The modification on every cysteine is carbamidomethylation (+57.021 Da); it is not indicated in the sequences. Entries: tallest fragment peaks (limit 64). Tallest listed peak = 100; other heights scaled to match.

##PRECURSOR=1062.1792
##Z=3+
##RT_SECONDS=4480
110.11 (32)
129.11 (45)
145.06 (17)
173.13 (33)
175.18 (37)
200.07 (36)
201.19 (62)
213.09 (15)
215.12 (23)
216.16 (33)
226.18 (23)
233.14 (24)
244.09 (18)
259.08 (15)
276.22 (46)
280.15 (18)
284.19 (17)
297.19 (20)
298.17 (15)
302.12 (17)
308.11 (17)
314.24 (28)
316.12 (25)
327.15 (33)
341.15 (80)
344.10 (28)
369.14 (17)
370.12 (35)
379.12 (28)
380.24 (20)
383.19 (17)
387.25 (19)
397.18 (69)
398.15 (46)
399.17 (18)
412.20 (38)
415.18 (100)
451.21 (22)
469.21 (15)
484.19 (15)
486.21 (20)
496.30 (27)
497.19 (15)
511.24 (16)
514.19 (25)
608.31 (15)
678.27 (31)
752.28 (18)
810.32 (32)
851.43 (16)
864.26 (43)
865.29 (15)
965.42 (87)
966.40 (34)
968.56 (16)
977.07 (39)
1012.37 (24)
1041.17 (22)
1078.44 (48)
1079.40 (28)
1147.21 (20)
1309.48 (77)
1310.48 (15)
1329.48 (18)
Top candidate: SGAQAVCFAPDKPQADVINHLTGEAMAETR - confident
Modifications: only the fixed ones; Molecular formula: C134H214N40O46S2; Calculated monoisotopic mass: 3183.5077 Da; Precursor mass error: +2.5 ppm; Bonds covered: 13 of 29; Observed mass: 3183.516 Da; Residues whose order the peaks leave open: S1-G2, C7-A9, P10-D11, P13-H20, T22-E24, A25-E28
Ion assignments: 110.11 -> Imm-H, 145.06 -> b2, 175.18 -> y1, 216.16 -> b3, 259.08 -> y2-NH3, 276.22 -> y2, 316.12 -> a4, 327.15 -> b4-NH3, 344.10 -> b4, 387.25 -> y3-H2O or a5, 397.18 -> b5-H2O, 415.18 -> b5, 496.30 -> b6-H2O, 514.19 -> b6, 678.27 -> y6, 864.26 -> y8 or y16^2, 965.42 -> y9, 966.40 -> y9 13C, 977.07 -> y18^2, 1041.17 -> y19^2, 1078.44 -> y10, 1079.40 -> y10 13C, 1147.21 -> y21^2, 1329.48 -> y12 or b13

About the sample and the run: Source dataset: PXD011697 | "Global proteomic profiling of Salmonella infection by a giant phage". Biological source: Salmonella phage SPN3US. Recorded for this sample: material: cells; medium: M9CA medium with glucose. Proteins were proteolysed with trypsin. Which instrument? Orbitrap Fusion Lumos. Fragment tolerance: 0.5 m/z.